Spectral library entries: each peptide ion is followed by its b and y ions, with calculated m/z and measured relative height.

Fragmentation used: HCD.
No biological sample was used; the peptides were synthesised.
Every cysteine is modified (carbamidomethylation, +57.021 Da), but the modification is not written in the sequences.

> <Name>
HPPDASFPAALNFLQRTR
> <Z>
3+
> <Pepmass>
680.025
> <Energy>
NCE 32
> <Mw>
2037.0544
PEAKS
m/z 175.12 (I=34)[y1] m/z 235.12 (I=569)[b2] m/z 560.33 (I=17)[y4] m/z 643.87 (I=172)[y11++] m/z 717.40 (I=52)[y12++]
m/z 752.34 (I=17)[b7] m/z 760.92 (I=103)[y13++] m/z 796.44 (I=396)[y14++] m/z 853.95 (I=276)[y15++] m/z 902.48 (I=1000)[y16++]
m/z 951.01 (I=345)[y17++]

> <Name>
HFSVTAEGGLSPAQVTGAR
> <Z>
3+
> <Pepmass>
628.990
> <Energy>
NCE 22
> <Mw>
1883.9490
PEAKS
m/z 285.13 (I=10)[b2] m/z 303.18 (I=30)[y3] m/z 386.68 (I=10)[b7++] m/z 400.22 (I=600)[y8++] m/z 404.23 (I=90)[y4]
m/z 415.20 (I=80)[b8++] m/z 443.74 (I=370)[y9++] m/z 471.24 (I=10)[b4] m/z 500.25 (I=260)[b10++] m/z 503.29 (I=60)[y5]
m/z 528.79 (I=10)[y11++] m/z 543.76 (I=490)[b11++] m/z 557.30 (I=40)[y12++] m/z 572.28 (I=20)[b5] m/z 631.35 (I=90)[y6]
m/z 643.32 (I=70)[b6] m/z 702.39 (I=80)[y7] m/z 741.37 (I=40)[b15++] m/z 772.36 (I=90)[b7] m/z 791.90 (I=10)[b16++]
m/z 799.44 (I=1000)[y8] m/z 829.38 (I=60)[b8] m/z 886.41 (I=580)[b9] m/z 999.49 (I=240)[b10] m/z 1086.52 (I=260)[b11]
m/z 1113.60 (I=10)[y12]

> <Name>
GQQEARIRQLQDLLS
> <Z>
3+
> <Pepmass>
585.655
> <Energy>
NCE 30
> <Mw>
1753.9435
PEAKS
m/z 106.05 (I=70)[y1] m/z 186.09 (I=20)[b2] m/z 219.13 (I=50)[y2] m/z 654.86 (I=30)[b11++] m/z 712.37 (I=1000)[b12++]
m/z 768.92 (I=660)[b13++] m/z 785.44 (I=30)[y13++] m/z 825.46 (I=200)[b14++]